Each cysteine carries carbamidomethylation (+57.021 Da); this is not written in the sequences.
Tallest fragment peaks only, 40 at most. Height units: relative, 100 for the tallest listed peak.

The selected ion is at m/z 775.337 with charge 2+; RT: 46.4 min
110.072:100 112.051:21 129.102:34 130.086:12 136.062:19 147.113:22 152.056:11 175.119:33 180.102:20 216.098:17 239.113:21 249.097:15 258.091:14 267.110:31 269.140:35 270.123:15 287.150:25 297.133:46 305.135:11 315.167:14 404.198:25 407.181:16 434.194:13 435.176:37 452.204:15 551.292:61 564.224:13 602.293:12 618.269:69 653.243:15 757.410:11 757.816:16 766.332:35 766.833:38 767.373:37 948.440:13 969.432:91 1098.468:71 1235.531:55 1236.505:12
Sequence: QWHESDTDFQTR, probability 0.99
Modified residues: none
Formula: C66H92N20O24
Theoretical neutral mass: 1548.6593 Da
Explained intensity: 69%
Cleavages seen: 6 of 11
Taxon: Caenorhabditis elegans
Interpreted peaks:
* 175.119 = y1
* 551.292 = y4
* 767.373 = y6
* 969.432 = y8
* 1098.468 = y9
* 1235.531 = y10
* 618.269 = y10++
* 452.204 = b3
* 297.133 = b2-H2O
* 434.194 = b3-H2O
* 435.176 = b3-NH3
* 564.224 = b4-NH3
* 287.150 = a2
* 766.332 = precursor-H2O++
* 766.833 = precursor-NH3++
* 239.113 = internal HE-CO
* 249.097 = internal HE-H2O
* 267.110 = internal HE
* 110.072 = imm(H)

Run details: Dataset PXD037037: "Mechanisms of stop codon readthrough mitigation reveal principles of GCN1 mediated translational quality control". Organisms in this study: Caenorhabditis elegans and Homo sapiens. For digestion, trypsin was used. Acquired on Q Exactive HF with HCD.